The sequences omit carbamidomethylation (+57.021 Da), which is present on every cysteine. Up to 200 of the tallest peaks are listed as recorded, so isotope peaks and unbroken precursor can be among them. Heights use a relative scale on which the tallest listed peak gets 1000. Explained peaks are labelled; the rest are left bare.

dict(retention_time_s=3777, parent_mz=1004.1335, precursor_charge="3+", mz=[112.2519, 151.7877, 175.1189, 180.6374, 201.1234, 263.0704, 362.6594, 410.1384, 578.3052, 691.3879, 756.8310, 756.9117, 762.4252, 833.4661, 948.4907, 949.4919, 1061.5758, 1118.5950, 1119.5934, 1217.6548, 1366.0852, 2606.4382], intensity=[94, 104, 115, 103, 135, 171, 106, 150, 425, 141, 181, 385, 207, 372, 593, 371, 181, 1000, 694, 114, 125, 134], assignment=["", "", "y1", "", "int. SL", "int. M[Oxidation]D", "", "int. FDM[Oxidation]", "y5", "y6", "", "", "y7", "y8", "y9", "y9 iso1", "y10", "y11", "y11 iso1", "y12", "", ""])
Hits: {"VDVVHM[Oxidation]DENSLEFDM[Oxidation]VGIDAAIANAFR": "90%"}
Molecular formula: C129H200N34O45S2
Error: -2.0 ppm
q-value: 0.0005
Protein match: DNA-directed RNA polymerases I and III subunit RPAC1 (POLR1C, O15160)
Protein's organism: Homo sapiens
Measured neutral mass: 3009.379 Da

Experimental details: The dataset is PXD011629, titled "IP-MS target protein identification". Conditions of this sample: material: SDS-PAGE gel band of immunoprecipitate; treatment: immunoprecipitation with monoclonal antibody; extract: antibody pull-down, in-gel digest. Protein cleavage by trypsin. Fragmentation was done with HCD.